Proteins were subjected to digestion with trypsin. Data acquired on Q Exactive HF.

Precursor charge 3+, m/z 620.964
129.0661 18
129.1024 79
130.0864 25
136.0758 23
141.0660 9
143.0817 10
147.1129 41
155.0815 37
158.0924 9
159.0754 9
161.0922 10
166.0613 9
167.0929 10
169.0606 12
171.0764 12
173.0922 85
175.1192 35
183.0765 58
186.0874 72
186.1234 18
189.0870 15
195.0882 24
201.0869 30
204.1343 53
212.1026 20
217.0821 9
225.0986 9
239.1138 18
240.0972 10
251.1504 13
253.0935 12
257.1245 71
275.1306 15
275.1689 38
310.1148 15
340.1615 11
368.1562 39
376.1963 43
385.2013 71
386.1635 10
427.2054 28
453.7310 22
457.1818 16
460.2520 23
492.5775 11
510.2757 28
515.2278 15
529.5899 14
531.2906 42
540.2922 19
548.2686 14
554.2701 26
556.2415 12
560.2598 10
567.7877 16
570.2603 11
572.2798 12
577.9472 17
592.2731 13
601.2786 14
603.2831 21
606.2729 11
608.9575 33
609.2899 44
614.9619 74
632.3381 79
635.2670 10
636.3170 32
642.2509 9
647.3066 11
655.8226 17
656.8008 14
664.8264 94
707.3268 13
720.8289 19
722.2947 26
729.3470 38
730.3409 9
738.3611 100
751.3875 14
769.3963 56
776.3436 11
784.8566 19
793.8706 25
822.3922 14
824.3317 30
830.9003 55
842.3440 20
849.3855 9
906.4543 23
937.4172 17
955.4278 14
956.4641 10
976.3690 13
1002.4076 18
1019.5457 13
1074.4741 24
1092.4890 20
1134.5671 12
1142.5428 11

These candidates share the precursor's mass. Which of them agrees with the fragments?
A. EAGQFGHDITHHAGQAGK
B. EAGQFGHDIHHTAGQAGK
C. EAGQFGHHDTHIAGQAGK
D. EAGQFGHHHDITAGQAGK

Answer: B, EAGQFGHDIHHTAGQAGK.

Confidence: confident, 99%
Annotated peaks:
147.11,y1
204.13,y2
275.17,y3
460.25,y5
531.29,y6
632.34,y7
769.40,y8
385.20,y8++
906.45,y9
453.73,y9++
1019.55,y10
510.28,y10++
1134.57,y11
567.79,y11++
636.32,y12++
664.83,y13++
738.36,y14++
830.90,y16++
554.27,y16+++
577.95,y17+++
201.09,b2
386.16,b4
842.34,b8
955.43,b9
1092.49,b10
129.10,y1-H2O
130.09,y1-NH3
186.12,y2-H2O
751.39,y8-H2O
376.20,y8-H2O++
655.82,y13-H2O++
822.39,y16-NH3++
183.08,b2-H2O
240.10,b3-H2O
368.16,b4-H2O
515.23,b5-H2O
824.33,b8-H2O
937.42,b9-H2O
1074.47,b10-H2O
606.27,b11-H2O++
656.80,b12-H2O++
720.83,b14-H2O++
784.86,b15-H2O++
173.09,a2
614.96,parent-H2O+++
129.07,int. AG
158.09,int. GQ-CO
167.09,int. GH-CO
186.09,int. GQ
195.09,int. GH
225.10,int. HD-CO
239.11,int. HT
251.15,int. IH
253.09,int. HD
257.12,int. AGQ
310.11,int. GHD
457.18,int. FGHD